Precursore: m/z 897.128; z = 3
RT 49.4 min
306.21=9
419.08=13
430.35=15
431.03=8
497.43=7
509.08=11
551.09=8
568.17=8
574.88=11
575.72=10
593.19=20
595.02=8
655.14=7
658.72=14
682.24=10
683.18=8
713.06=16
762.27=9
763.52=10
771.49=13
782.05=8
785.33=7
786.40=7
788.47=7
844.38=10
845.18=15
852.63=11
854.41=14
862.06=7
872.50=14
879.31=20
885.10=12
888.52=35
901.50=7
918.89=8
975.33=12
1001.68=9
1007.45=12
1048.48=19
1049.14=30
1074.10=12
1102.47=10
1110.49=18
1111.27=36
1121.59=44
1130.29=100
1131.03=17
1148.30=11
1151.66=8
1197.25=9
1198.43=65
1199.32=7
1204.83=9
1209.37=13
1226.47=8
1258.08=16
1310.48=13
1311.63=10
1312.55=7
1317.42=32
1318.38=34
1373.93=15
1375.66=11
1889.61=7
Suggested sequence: ITTSEISRPGVELTGFFNFYPSAR
Confidence: 0.90
Theoretical neutral mass: 2688.3548 Da
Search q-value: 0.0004
From protein: HPr kinase/phosphorylase (hprK, A0A2T5IMG9)
Protein's organism: Trichococcus patagoniensis
Order not shown by the fragments: I1-R8, P9-G15, P21-A23
Fragment matches:
y4: 430.35
y9^2: 574.88
y5: 593.19
b15^2: 771.49
b16^2: 845.18
y7: 854.41
b8: 888.52
y16^2: 901.50
b17^2: 918.89
b18^2: 975.33
y8: 1001.68
b19^2: 1049.14
b20-H2O^2: 1121.59
b20^2: 1130.29
b23^2: 1258.08

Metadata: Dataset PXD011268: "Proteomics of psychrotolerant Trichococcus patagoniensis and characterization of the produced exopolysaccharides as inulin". Origin (species): Trichococcus patagoniensis. Digested with trypsin. Mass spectrometer LTQ Orbitrap, fragmentation CID. Fragment m/z values are accurate only to about 0.5.